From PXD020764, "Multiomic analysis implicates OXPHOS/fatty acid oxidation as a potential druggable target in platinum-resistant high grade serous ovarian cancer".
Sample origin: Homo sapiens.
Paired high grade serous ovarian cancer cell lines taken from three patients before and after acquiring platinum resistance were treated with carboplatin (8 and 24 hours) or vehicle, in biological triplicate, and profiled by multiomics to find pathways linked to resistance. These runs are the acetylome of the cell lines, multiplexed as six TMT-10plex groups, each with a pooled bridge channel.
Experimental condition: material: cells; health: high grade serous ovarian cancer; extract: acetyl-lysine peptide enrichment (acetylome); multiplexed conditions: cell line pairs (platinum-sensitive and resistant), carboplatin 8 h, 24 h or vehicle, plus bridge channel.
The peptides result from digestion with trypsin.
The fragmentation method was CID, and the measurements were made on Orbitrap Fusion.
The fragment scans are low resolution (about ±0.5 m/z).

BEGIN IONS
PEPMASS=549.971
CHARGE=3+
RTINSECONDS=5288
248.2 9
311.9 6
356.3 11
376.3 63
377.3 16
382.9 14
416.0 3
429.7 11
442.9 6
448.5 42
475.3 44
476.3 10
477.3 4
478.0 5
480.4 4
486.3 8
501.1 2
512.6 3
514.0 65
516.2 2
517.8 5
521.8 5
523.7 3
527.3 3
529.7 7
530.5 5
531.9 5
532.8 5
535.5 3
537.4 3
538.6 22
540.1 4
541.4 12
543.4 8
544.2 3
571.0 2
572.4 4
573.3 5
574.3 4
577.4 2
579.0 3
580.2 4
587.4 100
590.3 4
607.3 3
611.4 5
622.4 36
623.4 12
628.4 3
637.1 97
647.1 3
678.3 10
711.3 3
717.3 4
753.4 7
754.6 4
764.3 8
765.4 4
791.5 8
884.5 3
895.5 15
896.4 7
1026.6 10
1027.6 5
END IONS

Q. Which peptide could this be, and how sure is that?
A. (+229.16)-SNYK(+42.01)MMFVK(+229.16) (0.98)

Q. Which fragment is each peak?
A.
- b(7)(2+), 587.4
- b(8)(2+), 637.1
- b(6)(2+), 514.0
- y(1), 376.3
- y(2), 475.3
- b(5)(2+), 448.5
- y(3), 622.4
- b(5), 895.5
- b(4)(2+), 382.9
- y(3) iso1, 623.4
- y(2) iso1, 476.3
- b(6), 1026.6
- b(4), 764.3
- y(4), 753.4
- b(5) iso1, 896.4
- y(5)(2+), 442.9
- b(6) iso1, 1027.6
- b(4) iso1, 765.4
- y(4) iso1, 754.6
- y(5), 884.5

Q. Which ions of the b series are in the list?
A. b4, b5, b6, b7 and b8.

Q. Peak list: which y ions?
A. y1, y2, y3, y4 and y5.

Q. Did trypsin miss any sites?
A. None were missed.

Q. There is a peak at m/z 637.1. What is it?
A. m/z 637.1 is identified as b(8)(2+), representing the first 8 residues (SNYKMMFV), charge 2+.